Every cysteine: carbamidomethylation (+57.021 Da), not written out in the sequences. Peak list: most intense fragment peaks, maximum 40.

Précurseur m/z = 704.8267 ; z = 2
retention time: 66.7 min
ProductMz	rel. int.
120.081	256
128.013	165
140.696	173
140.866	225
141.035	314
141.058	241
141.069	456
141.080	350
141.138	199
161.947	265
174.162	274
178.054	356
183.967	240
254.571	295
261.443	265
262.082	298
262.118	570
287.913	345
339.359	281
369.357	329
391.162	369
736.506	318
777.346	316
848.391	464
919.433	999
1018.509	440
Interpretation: FNEVAAQYSEDK(+8.01)
Estimated confidence: 0.90
Chemical formula: C55[13C]6H89N13[15N]2O23
Backbone bonds with an ion: 5 of 11
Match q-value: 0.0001
Annotated peaks: imm F 120.081, b_2 262.118, b_3 391.162, y_6 777.346, y_7 848.391, y_8 919.433, y_9 1018.509

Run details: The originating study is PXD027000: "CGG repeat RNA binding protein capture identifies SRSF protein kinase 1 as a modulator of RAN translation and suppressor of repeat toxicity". Sample: Homo sapiens. Sample details: strain: HEK293T; material: cells; extract: FLAG pull-down of PP7-tagged RNA. The peptides come from proteins digested with trypsin. Peptides were fragmented with HCD and the spectra were recorded on Orbitrap Fusion.